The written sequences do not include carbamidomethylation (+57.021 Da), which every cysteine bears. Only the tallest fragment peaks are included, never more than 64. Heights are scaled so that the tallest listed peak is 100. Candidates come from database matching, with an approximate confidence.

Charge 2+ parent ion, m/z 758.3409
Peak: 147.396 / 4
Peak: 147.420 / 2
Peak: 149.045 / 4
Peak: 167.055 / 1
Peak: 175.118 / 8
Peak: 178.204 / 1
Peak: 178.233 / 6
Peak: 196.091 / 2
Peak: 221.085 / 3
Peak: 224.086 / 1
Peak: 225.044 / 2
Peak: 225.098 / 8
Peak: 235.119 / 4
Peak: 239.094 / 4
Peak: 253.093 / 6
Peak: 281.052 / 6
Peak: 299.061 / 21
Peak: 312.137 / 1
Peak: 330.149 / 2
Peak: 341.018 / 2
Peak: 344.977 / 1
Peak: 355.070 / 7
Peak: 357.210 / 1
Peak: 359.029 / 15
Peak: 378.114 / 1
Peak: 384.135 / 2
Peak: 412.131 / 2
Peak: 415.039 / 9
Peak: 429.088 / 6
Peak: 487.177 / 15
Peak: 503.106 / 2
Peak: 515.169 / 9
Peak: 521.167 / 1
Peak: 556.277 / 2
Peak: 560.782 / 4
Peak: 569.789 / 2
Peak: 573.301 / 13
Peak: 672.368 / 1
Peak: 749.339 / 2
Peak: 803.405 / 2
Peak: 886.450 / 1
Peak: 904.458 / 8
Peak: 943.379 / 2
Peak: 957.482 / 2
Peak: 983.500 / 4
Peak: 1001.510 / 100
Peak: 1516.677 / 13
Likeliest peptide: MMDHPTMVPVSDR - 0.99
PTMs: none
Formula: C62H102N18O20S3
Precursor mass error: -0.5 ppm
Bonds covered: 7 of 12
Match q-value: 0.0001
Measured neutral mass: 1514.667 Da
Stretches of unproven order: M1-D3, P9-D12
Labelled peaks:
175.118 → y1
573.301 → y5
672.368 → y6
803.405 → y7
904.458 → y8
1001.510 → y9
569.789 → y10^2
378.114 → b3
515.169 → b4
943.379 → b8
556.277 → y5-NH3
886.450 → y8-H2O
983.500 → y9-H2O
560.782 → y10-H2O^2
487.177 → a4
749.339 → prec-H2O^2
225.098 → int(DH-CO)
235.119 → int(HP)
253.093 → int(DH)
312.137 → int(PTM-H2O)
330.149 → int(PTM)
384.135 → int(MDH)

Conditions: Organisms in this study: Spodoptera frugiperda and Trichoplusia ni. Conditions of this sample: strain: High Five; material: cells; extract: tryptic peptides, high pH reversed-phase prefractionated; method: MaxQuant Andromeda peak list, HCD FTMS. For digestion, trypsin was used. Multiply charged fragments may be listed at their singly charged m/z, since the data were charge-deconvoluted.